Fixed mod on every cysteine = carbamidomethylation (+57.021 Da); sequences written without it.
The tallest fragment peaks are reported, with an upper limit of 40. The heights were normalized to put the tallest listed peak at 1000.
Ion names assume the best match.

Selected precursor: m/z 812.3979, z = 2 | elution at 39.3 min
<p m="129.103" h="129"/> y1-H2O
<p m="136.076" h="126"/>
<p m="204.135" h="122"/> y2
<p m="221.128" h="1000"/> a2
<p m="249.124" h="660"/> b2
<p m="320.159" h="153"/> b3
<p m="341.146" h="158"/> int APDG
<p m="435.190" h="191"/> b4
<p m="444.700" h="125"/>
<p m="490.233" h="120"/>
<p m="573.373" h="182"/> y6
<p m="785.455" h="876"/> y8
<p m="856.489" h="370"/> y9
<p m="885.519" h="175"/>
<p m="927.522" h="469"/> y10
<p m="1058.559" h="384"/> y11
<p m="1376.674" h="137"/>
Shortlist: {"TFADMMAAPDGALKGK": "99%"}
PTMs: none
Theoretical neutral mass: 1622.7796 Da
Cleavages seen: 9 of 15
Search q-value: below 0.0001
Source protein: Carboxypeptidase Q (CCNA_02627, A0A0H3CB13)
Protein positions: 134-149
Taxon: Caulobacter vibrioides
Order not fixed by the main ion series: T1-F2, P9-D10, G11-K14, G15-K16

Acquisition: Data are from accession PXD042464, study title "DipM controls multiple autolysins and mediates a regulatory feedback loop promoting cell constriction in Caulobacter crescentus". In terms of species, the sample is from Caulobacter vibrioides. Sample conditions: strain: NA1000 derivative; material: cells; extract: anti-FLAG co-immunoprecipitation after formaldehyde crosslinking. Digestion enzyme: trypsin. MS2 spectra: HCD, acquired on Q Exactive Plus.